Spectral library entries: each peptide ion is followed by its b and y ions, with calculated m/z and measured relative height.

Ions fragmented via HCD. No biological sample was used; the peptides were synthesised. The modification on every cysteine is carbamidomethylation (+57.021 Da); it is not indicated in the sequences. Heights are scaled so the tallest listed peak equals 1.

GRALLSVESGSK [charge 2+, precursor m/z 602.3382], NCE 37
-----
147.113 ... 0.81 y1
214.130 ... 0.18 b2
234.145 ... 0.67 y2
285.167 ... 0.07 b3
291.166 ... 0.56 y3
299.687 ... 0.05 b6++
349.221 ... 0.03 b7++
378.198 ... 0.98 y4
398.251 ... 0.15 b4
413.743 ... 0.04 b8++
457.259 ... 0.01 b9++
507.241 ... 0.27 y5
511.335 ... 0.30 b5
573.828 ... 0.01 y11++
598.367 ... 0.71 b6
606.309 ... 0.10 y6
693.341 ... 0.31 y7
697.436 ... 0.66 b7
806.425 ... 0.21 y8
826.478 ... 1.00 b8
913.510 ... 0.23 b9
919.509 ... 0.06 y9
970.532 ... 0.46 b10
990.547 ... 0.12 y10
1057.564 ... 0.23 b11
-----

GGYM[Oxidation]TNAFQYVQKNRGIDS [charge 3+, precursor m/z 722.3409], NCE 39
-----
106.050 ... 0.07 y1
115.050 ... 0.08 b2
278.114 ... 1.00 b3
395.214 ... 0.03 y7++
425.149 ... 0.12 b4
459.244 ... 0.05 y8++
508.778 ... 0.07 y9++
526.197 ... 0.03 b5
547.283 ... 0.21 y5
590.309 ... 0.09 y10++
654.339 ... 0.06 y11++
661.326 ... 0.52 y6
727.873 ... 0.10 y12++
763.392 ... 0.12 y13++
789.421 ... 0.57 y7
820.413 ... 0.06 y14++
870.937 ... 0.06 y15++
917.480 ... 0.85 y8
1016.548 ... 0.60 y9
1179.612 ... 0.67 y10
1307.670 ... 0.32 y11
1454.739 ... 0.16 y12
1525.776 ... 0.06 y13
-----

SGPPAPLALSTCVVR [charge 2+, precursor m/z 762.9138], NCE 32
-----
175.119 ... 0.18 y1
242.114 ... 0.10 b3
339.166 ... 0.09 b4
410.203 ... 0.19 b5
507.256 ... 0.02 b6
533.286 ... 0.02 y4
558.316 ... 0.12 y10++
620.340 ... 0.01 b7
634.334 ... 0.06 y5
642.361 ... 0.03 y12++
690.887 ... 0.85 y13++
691.377 ... 0.31 b8
721.366 ... 0.11 y6
834.450 ... 0.13 y7
891.493 ... 0.04 b10
905.487 ... 0.15 y8
1018.571 ... 0.05 y9
1115.624 ... 1.00 y10
1186.661 ... 0.14 y11
1283.714 ... 0.34 y12
-----

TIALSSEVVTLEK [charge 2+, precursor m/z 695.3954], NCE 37
-----
147.113 ... 0.17 y1
215.139 ... 1.00 b2
276.155 ... 0.16 y2
286.176 ... 0.56 b3
389.239 ... 0.12 y3
490.287 ... 0.41 y4
589.356 ... 0.21 y5
688.424 ... 0.15 y6
904.499 ... 0.12 y8
991.531 ... 0.31 y9
1104.615 ... 0.06 y10
1175.652 ... 0.24 y11
-----

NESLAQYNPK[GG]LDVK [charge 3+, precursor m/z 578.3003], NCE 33
-----
147.113 ... 0.18 y1
244.093 ... 0.33 b2
246.181 ... 0.47 y2
331.125 ... 0.08 b3
361.208 ... 0.12 y3
407.245 ... 0.26 y6++
444.209 ... 0.03 b4
474.292 ... 0.17 y4
515.246 ... 0.06 b5
609.828 ... 0.03 y9++
643.305 ... 0.06 b6
645.346 ... 0.06 y10++
716.430 ... 0.07 y5
806.368 ... 0.02 b7
813.483 ... 1.00 y6
927.526 ... 0.33 y7
1090.589 ... 0.31 y8
1218.648 ... 0.05 y9
1289.685 ... 0.06 y10
-----

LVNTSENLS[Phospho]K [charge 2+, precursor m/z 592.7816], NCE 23
-----
147.113 ... 0.01 y1
213.160 ... 0.63 b2
314.111 ... 0.04 y2
327.203 ... 0.13 b3
427.195 ... 0.01 y3
428.250 ... 0.07 b4
486.705 ... 0.14 y8++
515.282 ... 0.02 b5
536.240 ... 0.06 y9++
541.238 ... 0.05 y4
644.325 ... 0.01 b6
670.281 ... 0.05 y5
757.313 ... 0.19 y6
858.360 ... 0.19 y7
871.452 ... 0.01 b8
972.403 ... 1.00 y8
1071.472 ... 0.07 y9
-----

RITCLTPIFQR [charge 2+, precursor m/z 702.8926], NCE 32
-----
175.119 ... 1.00 y1
660.383 ... 0.25 y5
745.403 ... 0.75 b6
955.539 ... 0.75 b8
1102.608 ... 0.25 b9
1135.593 ... 0.50 y9
1230.666 ... 0.25 b10
1248.677 ... 0.25 y10
-----

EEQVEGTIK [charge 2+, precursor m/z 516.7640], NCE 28
-----
147.113 ... 0.15 y1
259.092 ... 0.13 b2
260.197 ... 0.10 y2
361.245 ... 0.05 y3
387.151 ... 0.07 b3
387.721 ... 0.12 y7++
418.266 ... 0.62 y4
486.219 ... 0.01 b4
547.309 ... 1.00 y5
646.377 ... 0.62 y6
774.436 ... 0.29 y7
903.478 ... 0.02 y8
-----